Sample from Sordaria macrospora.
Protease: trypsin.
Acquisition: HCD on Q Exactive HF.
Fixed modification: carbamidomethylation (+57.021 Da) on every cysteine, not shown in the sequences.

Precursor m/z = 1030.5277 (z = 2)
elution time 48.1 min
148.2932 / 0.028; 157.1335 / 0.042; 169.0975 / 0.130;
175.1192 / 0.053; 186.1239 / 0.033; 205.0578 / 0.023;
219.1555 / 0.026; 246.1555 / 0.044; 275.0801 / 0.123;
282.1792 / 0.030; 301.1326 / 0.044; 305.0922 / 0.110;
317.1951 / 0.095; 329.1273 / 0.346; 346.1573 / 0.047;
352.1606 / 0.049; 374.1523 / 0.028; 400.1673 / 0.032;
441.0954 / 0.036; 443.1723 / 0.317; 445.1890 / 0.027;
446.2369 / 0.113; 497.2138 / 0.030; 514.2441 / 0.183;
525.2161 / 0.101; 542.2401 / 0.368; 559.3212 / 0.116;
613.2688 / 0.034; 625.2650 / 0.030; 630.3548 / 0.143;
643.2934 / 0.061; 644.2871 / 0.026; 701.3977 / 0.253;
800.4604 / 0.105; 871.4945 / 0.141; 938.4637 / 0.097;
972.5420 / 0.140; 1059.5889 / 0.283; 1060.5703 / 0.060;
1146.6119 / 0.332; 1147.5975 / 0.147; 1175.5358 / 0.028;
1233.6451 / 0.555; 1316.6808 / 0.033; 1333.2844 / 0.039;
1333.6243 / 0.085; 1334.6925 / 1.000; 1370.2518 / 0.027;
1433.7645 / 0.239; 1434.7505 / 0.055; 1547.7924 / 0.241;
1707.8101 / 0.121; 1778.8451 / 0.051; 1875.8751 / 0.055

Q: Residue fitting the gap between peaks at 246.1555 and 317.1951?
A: Observed difference: 71.0396. Matching residue: alanine (A). Residue mass: 71.0371.

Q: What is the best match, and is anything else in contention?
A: AIPACNVTSSSTAVAALEAAR
Estimated confidence: 0.99

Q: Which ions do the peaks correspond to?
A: y1 +R (175.1192); y2 +A (246.1555); y3 +A (317.1951); y4 +E (446.2369); y5 +L (559.3212); y6 +A (630.3548); y7 +A (701.3977); y8 +V (800.4604); y9 +A (871.4945); y10 +T (972.5420); y11 +S (1059.5889); y12 +S (1146.6119); y13 +S (1233.6451); y14 +T (1334.6925); y15 +V (1433.7645); y16 +N (1547.7924); y17 +C (1707.8101); y18 +A (1778.8451); y19(2+) +P (938.4637); b3 +AIP (282.1792); y14-18 (1316.6808); a2 (157.1335); internal-PA (169.0975); internal-CN (275.0801); internal-PAC (329.1273); internal-PACN (443.1723); internal-ACNV (445.1890); internal-PACNV (542.2401)

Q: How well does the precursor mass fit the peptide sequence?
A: Error +2.0 ppm vs. calculated m/z 1030.5257.